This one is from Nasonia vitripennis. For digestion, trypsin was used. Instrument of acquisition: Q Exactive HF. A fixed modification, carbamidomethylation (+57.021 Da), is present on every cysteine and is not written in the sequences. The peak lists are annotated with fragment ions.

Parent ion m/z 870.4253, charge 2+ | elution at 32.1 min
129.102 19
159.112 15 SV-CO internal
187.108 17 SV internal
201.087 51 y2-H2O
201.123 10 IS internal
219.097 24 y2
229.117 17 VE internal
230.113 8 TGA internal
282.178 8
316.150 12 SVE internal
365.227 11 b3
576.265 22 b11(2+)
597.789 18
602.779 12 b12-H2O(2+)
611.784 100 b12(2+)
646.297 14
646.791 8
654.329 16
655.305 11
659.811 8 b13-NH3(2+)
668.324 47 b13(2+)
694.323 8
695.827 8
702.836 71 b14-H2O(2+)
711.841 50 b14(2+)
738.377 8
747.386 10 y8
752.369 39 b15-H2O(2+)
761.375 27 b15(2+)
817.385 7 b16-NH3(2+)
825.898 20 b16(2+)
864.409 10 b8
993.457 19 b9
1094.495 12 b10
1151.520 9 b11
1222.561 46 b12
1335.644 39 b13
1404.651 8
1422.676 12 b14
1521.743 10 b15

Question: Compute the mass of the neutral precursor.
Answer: The neutral mass is 1738.836 Da, from (m/z − 1.00728) × 2.

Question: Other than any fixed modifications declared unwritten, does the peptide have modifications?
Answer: No.

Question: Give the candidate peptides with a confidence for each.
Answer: KVHNGPCAETGAISVEA [firm, 99%]

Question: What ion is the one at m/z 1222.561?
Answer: m/z 1222.561 corresponds to b12, i.e. the first 12 residues (KVHNGPCAETGA), charge 1+.

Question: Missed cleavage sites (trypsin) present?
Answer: 1 in total, after K1.

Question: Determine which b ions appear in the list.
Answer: b3, b8, b9, b10, b11, b12, b13, b14, b15 and b16.

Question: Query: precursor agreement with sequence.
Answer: The calculated m/z is 870.4227, so the error is +3.0 ppm.